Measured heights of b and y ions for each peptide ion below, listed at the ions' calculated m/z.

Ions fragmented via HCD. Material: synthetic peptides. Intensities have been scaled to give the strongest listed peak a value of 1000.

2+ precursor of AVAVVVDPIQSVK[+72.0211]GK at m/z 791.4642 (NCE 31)
147.113,53 [y1]
171.113,624 [b2]
204.134,130 [y2]
242.150,1000 [b3]
341.218,787 [b4]
404.250,231 [y3]
416.250,9 [y7^2]
440.287,308 [b5]
464.777,91 [y8^2]
503.319,75 [y4]
539.355,20 [b6]
571.824,9 [y10^2]
590.351,128 [y5]
621.359,17 [y11^2]
654.382,48 [b7]
670.893,6 [y12^2]
706.411,161 [y13^2]
718.409,133 [y6]
718.411,133 [b14^2]
751.435,7 [b8]
831.493,34 [y7]
928.546,750 [y8]
1043.573,369 [y9]
1142.642,444 [y10]
1241.710,294 [y11]
1340.778,38 [y12]
1411.816,66 [y13]

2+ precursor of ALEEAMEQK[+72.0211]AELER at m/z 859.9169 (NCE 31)
175.119,1000 [y1]
185.128,109 [b2]
304.162,262 [y2]
314.171,52 [b3]
417.246,145 [y3]
443.214,49 [b4]
546.288,157 [y4]
617.325,173 [y5]
645.291,44 [b6]
703.335,22 [y11^2]
774.334,19 [b7]
817.441,131 [y6]
945.500,260 [y7]
1074.543,204 [y8]
1205.583,29 [y9]
1276.620,168 [y10]
1534.705,40 [y12]

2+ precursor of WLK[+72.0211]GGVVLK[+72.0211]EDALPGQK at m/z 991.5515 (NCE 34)
147.113,87 [y1]
275.171,59 [y2]
300.171,96 [b2]
332.193,58 [y3]
429.222,21 [y8^2]
429.246,1000 [y4]
500.287,136 [b3]
542.330,75 [y5]
613.367,53 [y6]
728.394,63 [y7]
857.436,67 [y8]
1057.552,45 [y9]
1170.636,49 [y10]
1269.705,55 [y11]
1482.816,23 [y14]